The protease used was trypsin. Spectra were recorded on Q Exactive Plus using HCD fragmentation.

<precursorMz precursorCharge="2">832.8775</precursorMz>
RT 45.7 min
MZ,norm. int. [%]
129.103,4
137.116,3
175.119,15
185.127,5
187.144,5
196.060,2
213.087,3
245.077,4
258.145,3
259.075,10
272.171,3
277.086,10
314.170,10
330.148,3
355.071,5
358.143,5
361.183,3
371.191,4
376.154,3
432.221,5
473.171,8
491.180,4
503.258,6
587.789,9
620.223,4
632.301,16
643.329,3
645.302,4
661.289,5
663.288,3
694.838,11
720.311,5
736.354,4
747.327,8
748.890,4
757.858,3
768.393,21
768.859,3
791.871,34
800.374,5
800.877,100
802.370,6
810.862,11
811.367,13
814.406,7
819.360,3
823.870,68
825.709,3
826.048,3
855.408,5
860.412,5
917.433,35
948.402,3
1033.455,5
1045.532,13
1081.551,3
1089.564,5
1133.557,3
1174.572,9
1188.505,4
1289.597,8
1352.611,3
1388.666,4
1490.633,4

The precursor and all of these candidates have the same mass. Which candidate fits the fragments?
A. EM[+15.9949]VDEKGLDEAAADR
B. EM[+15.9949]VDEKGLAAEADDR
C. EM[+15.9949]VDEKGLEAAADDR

Final answer: A, EM[+15.9949]VDEKGLDEAAADR. Compare the matched b and y ions: 21 for A, 16 for B and 16 for C.

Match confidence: 0.99
Annotated peaks: y_1 at 175.119; b_2-CH4SO at 213.087; internal-DE at 245.077; internal-EK at 258.145; b_2-H2O at 259.075; b_2 at 277.086; b_3-H2O at 358.143; y_3 at 361.183; b_3 at 376.154; y_4 at 432.221; b_4-H2O at 473.171; b_4 at 491.180; y_5 at 503.258; y_11++ at 587.789; b_5 at 620.223; y_6 at 632.301; y_12++ at 645.302; y_13++ at 694.838; y_7 at 747.327; precursor-CH4SO++ at 800.877; precursor-H2O++ at 823.870; y_8 at 860.412; y_9 at 917.433; b_9 at 1033.455; y_10 at 1045.532; y_11 at 1174.572; y_12 at 1289.597; y_13 at 1388.666; b_14 at 1490.633